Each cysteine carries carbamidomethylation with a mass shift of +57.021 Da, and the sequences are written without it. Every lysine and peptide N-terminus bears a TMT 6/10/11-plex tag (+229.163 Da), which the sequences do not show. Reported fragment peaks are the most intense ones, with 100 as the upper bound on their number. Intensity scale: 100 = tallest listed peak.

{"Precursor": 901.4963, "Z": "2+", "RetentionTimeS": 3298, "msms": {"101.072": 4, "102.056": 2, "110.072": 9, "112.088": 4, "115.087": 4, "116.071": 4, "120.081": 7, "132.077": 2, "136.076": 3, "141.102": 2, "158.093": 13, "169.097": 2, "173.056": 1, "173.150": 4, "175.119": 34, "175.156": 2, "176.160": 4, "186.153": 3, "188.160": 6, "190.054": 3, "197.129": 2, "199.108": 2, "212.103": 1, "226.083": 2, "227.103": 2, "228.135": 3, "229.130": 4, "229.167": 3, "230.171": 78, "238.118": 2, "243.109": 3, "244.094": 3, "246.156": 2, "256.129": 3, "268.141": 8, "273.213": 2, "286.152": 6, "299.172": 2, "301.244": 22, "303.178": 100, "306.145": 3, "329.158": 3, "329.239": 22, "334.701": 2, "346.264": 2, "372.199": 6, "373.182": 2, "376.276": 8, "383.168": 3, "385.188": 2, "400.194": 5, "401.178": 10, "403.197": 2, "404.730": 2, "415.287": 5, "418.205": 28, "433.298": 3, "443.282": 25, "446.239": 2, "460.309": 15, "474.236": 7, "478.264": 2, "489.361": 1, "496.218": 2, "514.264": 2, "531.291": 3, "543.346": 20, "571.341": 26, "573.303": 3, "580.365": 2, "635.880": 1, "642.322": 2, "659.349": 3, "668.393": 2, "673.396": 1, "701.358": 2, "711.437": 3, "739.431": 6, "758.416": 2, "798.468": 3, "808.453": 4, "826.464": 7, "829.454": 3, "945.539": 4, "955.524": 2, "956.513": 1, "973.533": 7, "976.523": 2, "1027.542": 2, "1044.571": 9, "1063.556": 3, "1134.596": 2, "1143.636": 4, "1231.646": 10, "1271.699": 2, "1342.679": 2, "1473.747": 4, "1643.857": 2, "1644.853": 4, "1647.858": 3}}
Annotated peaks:
* 175.12 = y(1)
* 246.16 = y(2)
* 303.18 = y(3)
* 418.21 = y(4)
* 531.29 = y(5)
* 659.35 = y(6)
* 758.42 = y(7)
* 829.45 = y(8)
* 976.52 = y(9)
* 1063.56 = y(10)
* 1134.60 = y(11)
* 1231.65 = y(12)
* 1473.75 = y(14)
* 329.24 = b(1)
* 443.28 = b(2)
* 571.34 = b(3)
* 668.39 = b(4)
* 739.43 = b(5)
* 826.46 = b(6)
* 973.53 = b(7)
* 1044.57 = b(8)
* 1143.64 = b(9)
* 1271.70 = b(10)
* 158.09 = y(1)-NH3
* 229.13 = y(2)-NH3
* 286.15 = y(3)-NH3
* 400.19 = y(4)-H2O
* 401.18 = y(4)-NH3
* 514.26 = y(5)-NH3
* 642.32 = y(6)-NH3
* 1342.68 = y(13)-NH3
* 808.45 = b(6)-H2O
* 955.52 = b(7)-H2O
* 956.51 = b(7)-NH3
* 1027.54 = b(8)-NH3
* 301.24 = a(1)
* 415.29 = a(2)
* 543.35 = a(3)
* 711.44 = a(5)
* 798.47 = a(6)
* 945.54 = a(7)
* 141.10 = internal PA-CO
* 169.10 = internal PA
* 173.06 = internal N[Deamidated]G
* 228.14 = internal VQ
* 238.12 = internal PAS-H2O
* 243.11 = internal NQ
* 244.09 = internal N[Deamidated]GA
* 256.13 = internal PAS
* 299.17 = internal AVQ
* 306.15 = internal ASF
* 403.20 = internal PASF
* 446.24 = internal FAVQ
* 474.24 = internal PASFA
* 573.30 = internal PASFAV
* 101.07 = imm Q
* 112.09 = imm R-NH3
* 120.08 = imm F
* 230.17 = whole tag
Peptide: VNQPASFAVQLN[Deamidated]GAR (almost certain, 99%)
Mods: deamidation on N12 | Monoisotopic mass: 1800.9685 Da | Share of listed intensity explained: 80% | Bond coverage: 14 of 14 | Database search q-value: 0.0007 | From protein: Filamin-C (Flnc, Q8VHX6) | Location: 2424-2438 | Organism: Mus musculus | Measured neutral mass: 1800.978 Da | Stretches of unproven order: none

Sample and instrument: The sample was taken from Mus musculus. Experimental condition: material: skeletal muscle. Proteolysis was carried out with trypsin. The mass spectrometer used for acquisition was Q Exactive HF.